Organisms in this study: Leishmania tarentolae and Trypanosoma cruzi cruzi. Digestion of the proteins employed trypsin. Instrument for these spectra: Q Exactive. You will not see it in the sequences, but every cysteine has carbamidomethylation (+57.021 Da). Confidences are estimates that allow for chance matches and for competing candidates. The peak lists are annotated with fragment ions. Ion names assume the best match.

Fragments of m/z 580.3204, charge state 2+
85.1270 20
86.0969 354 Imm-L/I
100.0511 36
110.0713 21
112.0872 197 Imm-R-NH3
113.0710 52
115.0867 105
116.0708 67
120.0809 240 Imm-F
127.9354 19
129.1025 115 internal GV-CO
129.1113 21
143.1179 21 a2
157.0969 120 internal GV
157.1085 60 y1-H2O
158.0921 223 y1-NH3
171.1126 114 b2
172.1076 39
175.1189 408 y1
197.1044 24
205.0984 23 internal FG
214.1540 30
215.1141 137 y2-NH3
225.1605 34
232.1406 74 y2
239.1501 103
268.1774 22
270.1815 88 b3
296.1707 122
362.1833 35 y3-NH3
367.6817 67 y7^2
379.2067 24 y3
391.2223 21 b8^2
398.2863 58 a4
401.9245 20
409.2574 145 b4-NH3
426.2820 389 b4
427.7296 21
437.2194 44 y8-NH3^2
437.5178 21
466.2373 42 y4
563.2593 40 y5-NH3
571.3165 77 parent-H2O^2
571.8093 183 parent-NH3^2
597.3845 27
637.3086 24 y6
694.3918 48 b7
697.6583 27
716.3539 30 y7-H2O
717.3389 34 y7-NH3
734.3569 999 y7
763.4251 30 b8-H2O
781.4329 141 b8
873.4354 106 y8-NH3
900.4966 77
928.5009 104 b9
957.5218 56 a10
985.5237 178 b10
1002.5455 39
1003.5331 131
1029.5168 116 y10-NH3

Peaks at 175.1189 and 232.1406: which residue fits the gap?
The gap comes to 57.0217. The residue that fits is glycine (G), residue mass 57.0215.

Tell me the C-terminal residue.
Arginine, R.

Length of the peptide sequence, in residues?
The peptide is 11 residues long.

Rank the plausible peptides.
LGVRPGNSFGR
Match probability: 99%

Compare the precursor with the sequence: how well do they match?
From the calculated m/z, 580.3202, an error of +0.4 ppm follows.

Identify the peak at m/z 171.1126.
The identity of the m/z 171.1126 peak is b2: the first 2 residues (LG), charge 1+.

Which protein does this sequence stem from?
Uncharacterized protein (LtaPh_0801200, A0A640KAH6, Leishmania tarentolae), residues 250 to 260.

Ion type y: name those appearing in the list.
y1, y2, y3, y4, y6 and y7.